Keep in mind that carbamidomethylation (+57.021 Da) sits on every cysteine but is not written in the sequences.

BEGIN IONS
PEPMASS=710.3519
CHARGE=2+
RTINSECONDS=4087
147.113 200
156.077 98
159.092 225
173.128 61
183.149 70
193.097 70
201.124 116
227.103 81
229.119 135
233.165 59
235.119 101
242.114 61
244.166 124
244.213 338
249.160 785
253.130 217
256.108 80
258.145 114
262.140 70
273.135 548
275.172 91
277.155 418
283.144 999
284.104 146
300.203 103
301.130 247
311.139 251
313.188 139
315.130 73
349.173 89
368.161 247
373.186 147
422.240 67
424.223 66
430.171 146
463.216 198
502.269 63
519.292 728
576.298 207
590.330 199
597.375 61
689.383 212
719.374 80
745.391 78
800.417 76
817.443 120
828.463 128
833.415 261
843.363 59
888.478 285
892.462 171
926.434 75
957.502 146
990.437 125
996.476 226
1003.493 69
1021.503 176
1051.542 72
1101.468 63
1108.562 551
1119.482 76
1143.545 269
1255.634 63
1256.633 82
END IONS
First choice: YLFYNEAPFQK (confident, 99%)
Formula: C70H94N14O18; Calculated monoisotopic mass: 1418.6871 Da; Precursor error: +1.5 ppm; Backbone bonds with an ion: 10 of 10; Precursor neutral mass: 1418.689 Da; Order not fixed by the main ion series: none
Interpreted peaks: 147.113 -> y1; 249.160 -> a2; 258.145 -> y2-NH3; 275.172 -> y2; 277.155 -> b2; 315.130 -> internal NEA; 373.186 -> internal PFQ; 422.240 -> y3; 424.223 -> b3; 502.269 -> y4-NH3; 519.292 -> y4; 590.330 -> y5; 719.374 -> y6; 833.415 -> y7; 996.476 -> y8; 1143.545 -> y9; 1256.633 -> y10
Likely interfering peptide: YFGYAQLLNSDK, 2+, precursor 709.85. Ions: 262.140 -> y2; 311.139 -> b2; 349.173 -> y3; 368.161 -> b3; 463.216 -> y4; 576.298 -> y5; 689.383 -> y6; 817.443 -> y7; 888.478 -> y8; 1051.542 -> y9; 1108.562 -> y10; 1255.634 -> y11

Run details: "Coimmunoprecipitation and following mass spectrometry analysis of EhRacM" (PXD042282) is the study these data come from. The biological source of the sample is Entamoeba histolytica HM-1:IMSS. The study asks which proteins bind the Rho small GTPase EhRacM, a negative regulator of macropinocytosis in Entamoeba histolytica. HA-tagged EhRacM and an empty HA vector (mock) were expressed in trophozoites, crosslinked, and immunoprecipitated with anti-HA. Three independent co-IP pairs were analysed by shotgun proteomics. Sample details: strain: HM-1:IMSS; material: trophozoites; genotype: HA-EhRacM overexpression; treatment: DSP crosslinking; medium: BIS medium; extract: anti-HA co-immunoprecipitation eluate. The peptides result from digestion with trypsin. The instrument in this experiment was Orbitrap Fusion Lumos.